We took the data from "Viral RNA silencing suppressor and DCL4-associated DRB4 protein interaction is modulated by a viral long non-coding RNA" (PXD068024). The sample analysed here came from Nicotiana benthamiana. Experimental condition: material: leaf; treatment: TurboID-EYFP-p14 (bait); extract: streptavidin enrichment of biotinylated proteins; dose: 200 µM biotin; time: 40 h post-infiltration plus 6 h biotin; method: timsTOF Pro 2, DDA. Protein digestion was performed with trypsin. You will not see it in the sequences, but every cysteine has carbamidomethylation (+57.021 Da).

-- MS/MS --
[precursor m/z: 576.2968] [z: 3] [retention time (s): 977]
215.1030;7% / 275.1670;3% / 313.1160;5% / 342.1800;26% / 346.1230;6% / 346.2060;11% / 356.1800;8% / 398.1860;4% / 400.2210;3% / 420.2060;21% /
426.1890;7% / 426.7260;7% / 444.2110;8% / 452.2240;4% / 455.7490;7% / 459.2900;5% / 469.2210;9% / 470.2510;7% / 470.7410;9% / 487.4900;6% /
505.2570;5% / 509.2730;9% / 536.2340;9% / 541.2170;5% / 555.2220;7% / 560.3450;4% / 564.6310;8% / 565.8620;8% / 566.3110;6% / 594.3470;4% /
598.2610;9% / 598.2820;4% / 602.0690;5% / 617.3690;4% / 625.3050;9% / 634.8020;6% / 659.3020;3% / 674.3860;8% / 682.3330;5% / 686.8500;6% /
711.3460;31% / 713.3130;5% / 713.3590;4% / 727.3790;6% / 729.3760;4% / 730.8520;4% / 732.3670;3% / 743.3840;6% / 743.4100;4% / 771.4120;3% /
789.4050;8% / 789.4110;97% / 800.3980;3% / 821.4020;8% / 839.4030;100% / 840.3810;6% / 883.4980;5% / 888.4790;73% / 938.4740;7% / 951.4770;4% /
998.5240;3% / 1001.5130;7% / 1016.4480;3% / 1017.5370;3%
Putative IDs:
- AHLM[Oxidation]EIQVN[Deamidated]GGTIAQK (0.85)
- AH[Oxidation]LMEIQVN[Deamidated]GGTIAQK (0.15)
Theoretical neutral mass: 1725.8720 Da | Explained intensity: 62% | Precursor neutral mass: 1725.869 Da
What each peak is under the best match:
* 215.1030 = int. VN[Deamidated]
* 275.1670 = y2
* 346.2060 = y3
* 356.1800 = b6^2+
* 398.1860 = int. HLM[Oxidation]
* 420.2060 = b7^2+
* 459.2900 = y4
* 469.2210 = b4
* 560.3450 = y5
* 598.2610 = b5
* 617.3690 = y6
* 634.8020 = b12^2+
* 674.3860 = y7
* 682.3330 = b13-H2O^2+
* 711.3460 = b6
* 771.4120 = y8-H2O
* 789.4110 = y8
* 821.4020 = b7-H2O
* 839.4030 = b7
* 888.4790 = y9
* 938.4740 = b8
* 998.5240 = y10-H2O